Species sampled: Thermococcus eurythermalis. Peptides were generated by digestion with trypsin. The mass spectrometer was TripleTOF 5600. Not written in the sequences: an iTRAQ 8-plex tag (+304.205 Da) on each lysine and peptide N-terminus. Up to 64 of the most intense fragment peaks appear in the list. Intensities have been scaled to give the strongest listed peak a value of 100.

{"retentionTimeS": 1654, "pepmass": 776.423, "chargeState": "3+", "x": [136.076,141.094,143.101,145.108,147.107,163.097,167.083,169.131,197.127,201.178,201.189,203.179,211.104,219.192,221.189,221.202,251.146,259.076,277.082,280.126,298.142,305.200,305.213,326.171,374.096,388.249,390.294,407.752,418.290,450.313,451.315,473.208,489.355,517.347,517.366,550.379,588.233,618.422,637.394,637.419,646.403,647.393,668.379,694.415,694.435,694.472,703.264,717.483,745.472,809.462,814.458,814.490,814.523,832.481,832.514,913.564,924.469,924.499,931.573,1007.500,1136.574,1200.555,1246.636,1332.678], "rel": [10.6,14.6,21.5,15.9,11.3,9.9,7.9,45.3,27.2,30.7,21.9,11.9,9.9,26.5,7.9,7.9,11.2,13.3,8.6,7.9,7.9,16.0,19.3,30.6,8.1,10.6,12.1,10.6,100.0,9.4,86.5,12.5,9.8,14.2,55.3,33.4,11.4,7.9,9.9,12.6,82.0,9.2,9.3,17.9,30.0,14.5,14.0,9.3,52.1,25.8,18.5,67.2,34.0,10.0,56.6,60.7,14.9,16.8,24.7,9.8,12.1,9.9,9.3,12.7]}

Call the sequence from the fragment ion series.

Since the precursor at m/z 776.423 has charge 3+, its neutral mass is 2326.247 Da.

In the y series, reading runs from the C-terminus and begins at water plus a proton (19.018):
y1 451.315: +432.297 = K(+304.21)
y2 550.379: +99.064 = V
y3 637.419: +87.040 = S
y4 694.435: +57.016 = G
y5 809.462: +115.027 = D
y6 924.499: +115.037 = D
Step from the last y ion to MH+: 1402.76 = a gap, left open

b series, N-terminal end first, starting from the mass of a proton (1.007):
b1 418.290: +417.283 = L/I with the terminal +304.21
b2 517.366: +99.076 = V
b3 646.403: +129.037 = E
b4 745.472: +99.069 = V
b5 832.514: +87.042 = S
b6 931.573: +99.059 = V

b 931.573 plus y 924.499 differs from the neutral mass plus two protons by 472.19 = a gap, left open

Result: LVEVSV{472.19}DDGSVK, incomplete where a mass is shown. L = Leu or Ile.

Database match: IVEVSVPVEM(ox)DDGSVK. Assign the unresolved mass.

PVEM(ox) accounts for the 472.19 gap (calc. 472.199).
The peptide's calculated mass is 2326.255 Da.

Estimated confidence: 0.99
What each peak is: 451.315 [y1+]; 550.379 [y2+]; 637.419 [y3+]; 694.435 [y4+]; 809.462 [y5+]; 924.499 [y6+]; 1200.555 [y8+]; 418.290 [b1+]; 517.366 [b2+]; 646.403 [b3+]; 745.472 [b4+]; 832.514 [b5+]; 931.573 [b6+]; 1136.574 [y8-CH4SO+]; 1332.678 [y10-CH4SO+]; 814.490 [b5-H2O+]; 913.564 [b6-H2O+]; 390.294 [a1+]; 618.422 [a3+]; 169.131 [int. VP-CO]; 197.127 [int. VP]; 259.076 [int. EM(ox)-H2O]; 277.082 [int. EM(ox)]; 326.171 [int. PVE]; 588.233 [int. PVEM(ox)D]; 305.213 [tag ion]